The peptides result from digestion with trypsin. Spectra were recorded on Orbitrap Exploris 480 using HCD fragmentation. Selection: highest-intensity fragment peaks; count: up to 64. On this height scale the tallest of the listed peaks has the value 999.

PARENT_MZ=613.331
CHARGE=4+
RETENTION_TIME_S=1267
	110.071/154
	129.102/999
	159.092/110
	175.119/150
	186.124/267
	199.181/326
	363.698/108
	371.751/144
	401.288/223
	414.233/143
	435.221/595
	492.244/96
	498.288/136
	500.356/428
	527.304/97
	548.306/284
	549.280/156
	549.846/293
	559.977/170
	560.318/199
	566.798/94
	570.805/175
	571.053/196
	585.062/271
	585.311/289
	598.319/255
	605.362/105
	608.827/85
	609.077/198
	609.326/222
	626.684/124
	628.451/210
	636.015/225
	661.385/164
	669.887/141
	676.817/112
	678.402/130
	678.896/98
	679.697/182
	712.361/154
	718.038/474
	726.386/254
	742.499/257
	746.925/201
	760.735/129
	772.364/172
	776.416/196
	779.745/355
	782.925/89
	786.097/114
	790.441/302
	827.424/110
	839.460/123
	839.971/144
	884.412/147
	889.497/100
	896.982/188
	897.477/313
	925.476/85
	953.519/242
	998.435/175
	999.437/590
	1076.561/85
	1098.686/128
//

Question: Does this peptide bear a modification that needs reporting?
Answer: No modification to report.

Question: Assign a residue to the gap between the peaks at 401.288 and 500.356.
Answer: Taking the difference yields 99.068, in agreement with valine (V), residue mass 99.068.

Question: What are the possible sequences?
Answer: LGKDGWDVSHQEPMKNKVLLR
Confidence: high

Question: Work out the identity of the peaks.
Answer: 718.038 (y18^3+), 500.356 (y4), 779.745 (y20^3+), 790.441 (y13^2+), 549.846 (y9^2+), 585.311 (y20^4+ isotope), 585.062 (y20^4+), 186.124 (int(GK)), 742.499 (y6), 401.288 (y3), 609.326 (p-NH3^4+ isotope), 628.451 (y5), 746.925 (y12^2+), 560.318 (y14^3+), 609.077 (p-NH3^4+), 571.053 (y19^4+ isotope), 679.697 (y17^3+), 570.805 (y19^4+), 772.364 (b7), 110.071 (imm. H), 175.119 (y1), 371.751 (y6^2+), 839.971 (y14^2+), 414.233 (b4), 669.887 (y11-NH3^2+), 498.288 (y12^3+), 678.402 (y11^2+), 760.735 (y19^3+), 1098.686 (y9), 676.817 (b12^2+), 159.092 (imm. W), 605.362 (y10-H2O^2+), 527.304 (y13^3+), 608.827 (p-H2O^4+), 1076.561 (y18^2+)